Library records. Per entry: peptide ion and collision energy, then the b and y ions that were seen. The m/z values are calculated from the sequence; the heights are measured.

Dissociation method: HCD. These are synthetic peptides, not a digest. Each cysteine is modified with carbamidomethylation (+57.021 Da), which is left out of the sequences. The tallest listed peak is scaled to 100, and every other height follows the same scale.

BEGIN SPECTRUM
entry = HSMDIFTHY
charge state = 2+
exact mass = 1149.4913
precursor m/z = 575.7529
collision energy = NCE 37
mz         INTENSITY  label
================================
319.140    100        y2
225.098    66         b2
471.166    56         b4
584.250    39         b5
420.188    27         y3
731.318    17         b6
567.256    15         y4
832.366    11         b7
1013.440   8          y8
356.139    7          b3
680.340    6          y5
182.081    4          y1
926.408    4          y7
485.216    3          b8^2
795.367    3          y6
416.687    1          b7^2
507.223    1          y8^2
END SPECTRUM

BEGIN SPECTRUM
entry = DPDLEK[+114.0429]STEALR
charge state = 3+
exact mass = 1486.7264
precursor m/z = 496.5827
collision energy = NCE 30
mz         INTENSITY  label
================================
488.283    100        y4
676.362    98         y6
589.330    77         y5
359.240    75         y3
328.114    64         b3
213.087    41         b2
175.119    39         y1
570.241    30         b5
459.754    26         y7^2
441.198    24         b4
288.203    16         y2
524.275    13         y8^2
580.817    12         y9^2
918.500    12         y7
638.331    10         y10^2
295.169    7          y5^2
406.693    7          b6^2
686.857    7          y11^2
812.378    5          b6
1047.543   5          y8
END SPECTRUM

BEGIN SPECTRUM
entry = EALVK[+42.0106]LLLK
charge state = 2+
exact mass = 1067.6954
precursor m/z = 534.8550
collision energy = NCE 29
mz         INTENSITY  label
================================
656.471    100        y5
755.539    58         y6
868.623    30         y7
486.365    23         y4
201.087    22         b2
434.815    20         y7^2
378.273    18         y6^2
147.113    17         y1
260.197    17         y2
314.171    11         b3
373.281    10         y3
END SPECTRUM

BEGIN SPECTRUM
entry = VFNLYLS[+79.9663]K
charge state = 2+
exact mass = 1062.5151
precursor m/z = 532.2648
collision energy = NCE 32
mz         INTENSITY  label
================================
247.144    100        b2
361.187    60         b3
817.386    59         y6
964.454    27         y7
147.113    26         y1
590.259    24         y4
314.111    23         y2
474.271    13         b4
427.195    7          y3
END SPECTRUM

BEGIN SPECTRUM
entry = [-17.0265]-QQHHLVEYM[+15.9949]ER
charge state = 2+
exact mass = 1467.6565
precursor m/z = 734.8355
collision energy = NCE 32
mz         INTENSITY  label
================================
514.216    100        b4
377.157    96         b3
955.455    61         y7
627.300    60         b5
842.371    59         y6
726.368    40         b6
743.303    37         y5
1092.514   32         y8
546.761    31         y8^2
615.290    25         y9^2
175.119    22         y1
855.411    20         b7
614.260    19         y4
304.162    7          y2
451.197    4          y3
1018.474   4          b8
240.098    3          b2
509.741    2          b8^2
1294.552   2          b10
428.209    1          b7^2
END SPECTRUM

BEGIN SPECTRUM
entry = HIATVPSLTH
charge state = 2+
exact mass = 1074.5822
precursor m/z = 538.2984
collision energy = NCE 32
mz         INTENSITY  label
================================
156.077    100        y1
251.150    100        b2
554.293    94         y5
825.446    91         y8
257.124    51         y2
522.303    27         b5
460.764    23         b9^2
754.409    22         y7
370.208    15         y3
920.520    15         b9
423.235    13         b4
END SPECTRUM

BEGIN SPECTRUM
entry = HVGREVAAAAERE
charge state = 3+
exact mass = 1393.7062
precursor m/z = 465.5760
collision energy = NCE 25
mz         INTENSITY  label
================================
375.206    100        b7^2
575.278    93         y5
646.315    91         y6
339.688    90         b6^2
504.241    65         y4
579.300    56         b5
410.725    54         b8^2
717.353    46         y7
290.154    38         b5^2
678.368    38         b6
749.405    31         b7
433.204    21         y3
148.060    16         y1
446.243    14         b9^2
288.143    9          y5^2
323.661    9          y6^2
359.180    8          y7^2
820.442    8          b8
624.334    6          b12^2
816.421    6          y8
304.162    5          y2
408.714    4          y8^2
450.257    4          b4
252.624    2          y4^2
551.286    2          y10^2
END SPECTRUM

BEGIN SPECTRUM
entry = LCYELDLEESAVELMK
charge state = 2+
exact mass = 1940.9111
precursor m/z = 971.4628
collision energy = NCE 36
mz         INTENSITY  label
================================
274.122    100        b2
278.153    28         y2
520.280    28         y4
1263.614   25         y11
619.348    21         y5
906.460    21         y8
1035.503   21         y9
777.417    20         y7
147.113    17         y1
391.237    17         y3
437.185    17         b3
1148.587   16         y10
566.228    8          b4
1376.698   8          y12
690.385    7          y6
END SPECTRUM

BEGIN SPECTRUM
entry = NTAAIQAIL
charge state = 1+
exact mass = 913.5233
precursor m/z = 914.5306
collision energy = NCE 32
mz         INTENSITY  label
================================
358.172    100        b4
216.098    37         b2
670.352    36         b7
287.135    35         b3
471.256    25         b5
599.315    12         b6
444.282    6          y4
245.186    5          y2
557.366    3          y5
783.436    2          b8
END SPECTRUM

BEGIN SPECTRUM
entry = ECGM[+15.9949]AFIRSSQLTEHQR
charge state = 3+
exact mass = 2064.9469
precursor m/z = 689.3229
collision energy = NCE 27
mz         INTENSITY  label
================================
888.944    100        y15^2
786.916    76         y13^2
751.397    56         y12^2
677.863    44         y11^2
621.321    37         y10^2
670.327    34         y5
783.411    20         y6
290.081    17         b2
860.433    17         y14^2
440.236    15         y3
175.119    12         y1
569.279    12         y4
392.209    10         y6^2
911.469    10         y7
303.178    5          y2
335.667    5          y5^2
347.102    5          b3
968.959    5          y16^2
END SPECTRUM

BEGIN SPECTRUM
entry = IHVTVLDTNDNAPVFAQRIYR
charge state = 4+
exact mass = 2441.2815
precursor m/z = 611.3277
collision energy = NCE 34
mz         INTENSITY  label
================================
575.330    100        y9^2
667.870    41         y11^2
610.849    32         y10^2
725.383    30         y12^2
175.119    22         y1
251.150    22         b2
477.269    20         y7^2
778.446    16         b7
782.405    16         y13^2
550.335    15         b5
350.219    14         b3
451.266    10         y3
526.804    10         y8^2
383.889    9          y9^3
663.419    8          b6
832.929    8          y14^2
953.532    5          y7
890.442    4          y15^2
338.182    2          y2
554.785    2          b10^2
647.325    2          b12^2
745.386    2          b14^2
1108.563   2          b10
END SPECTRUM

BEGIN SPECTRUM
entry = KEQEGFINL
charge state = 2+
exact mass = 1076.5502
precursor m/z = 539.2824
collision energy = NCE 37
mz         INTENSITY  label
================================
719.336    100        b6
132.102    42         y1
246.145    42         y2
572.267    37         b5
832.420    19         b7
258.145    17         b2
515.246    16         b4
386.203    15         b3
946.463    8          b8
END SPECTRUM

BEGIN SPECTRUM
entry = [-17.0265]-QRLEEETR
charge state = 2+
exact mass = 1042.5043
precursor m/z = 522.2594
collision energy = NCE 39
mz         INTENSITY  label
================================
276.167    100        y2
175.119    37         y1
268.140    33         b2
534.252    31         y4
768.352    31         b6
639.310    23         b5
663.294    23         y5
776.378    22         y6
405.209    18         y3
510.267    17         b4
381.224    5          b3
869.400    4          b7
388.693    2          y6^2
END SPECTRUM